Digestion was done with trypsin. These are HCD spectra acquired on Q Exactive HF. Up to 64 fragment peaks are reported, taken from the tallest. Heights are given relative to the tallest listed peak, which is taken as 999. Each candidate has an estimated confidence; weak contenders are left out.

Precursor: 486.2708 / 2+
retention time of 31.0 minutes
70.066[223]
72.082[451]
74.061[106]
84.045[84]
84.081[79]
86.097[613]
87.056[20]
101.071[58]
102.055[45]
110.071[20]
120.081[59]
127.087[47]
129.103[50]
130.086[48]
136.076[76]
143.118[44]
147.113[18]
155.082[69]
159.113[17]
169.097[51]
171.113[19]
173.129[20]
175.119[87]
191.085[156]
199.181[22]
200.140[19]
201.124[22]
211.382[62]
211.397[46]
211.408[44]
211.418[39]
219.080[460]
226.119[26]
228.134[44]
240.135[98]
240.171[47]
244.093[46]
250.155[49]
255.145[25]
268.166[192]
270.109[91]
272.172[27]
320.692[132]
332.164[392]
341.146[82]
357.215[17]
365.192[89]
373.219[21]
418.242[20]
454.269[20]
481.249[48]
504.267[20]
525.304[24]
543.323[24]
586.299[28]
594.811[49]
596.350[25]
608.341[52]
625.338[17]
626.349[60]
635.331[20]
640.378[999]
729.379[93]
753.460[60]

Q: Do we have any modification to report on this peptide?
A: Yes - oxidation on M1.

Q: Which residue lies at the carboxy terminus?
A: R, that is, arginine.

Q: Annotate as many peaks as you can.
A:
  175.119 y1
  272.172 y2
  373.219 y3
  543.323 y5
  640.378 y6
  320.692 y6²⁺
  753.460 y7
  219.080 b2
  332.164 b3
  255.145 y2-NH3
  228.134 y4-NH3²⁺
  155.082 b2-CH4SO
  268.166 b3-CH4SO
  191.085 a2
  143.118 internal-AV-CO
  169.097 internal-PA
  171.113 internal-AV
  173.129 internal-VT-CO
  201.124 internal-VT
  70.066 Imm-P
  72.082 Imm-V
  74.061 Imm-T
  86.097 Imm-L/I

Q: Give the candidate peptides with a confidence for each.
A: M[Oxidation]ALPAVTPR - 0.99
Probable second peptide in the scan: KLDPATVPQDIEK [z=3] - y1 147.113, b3 357.215, b4 454.269, y4 504.267, b5 525.304, b6 626.349, y6 729.379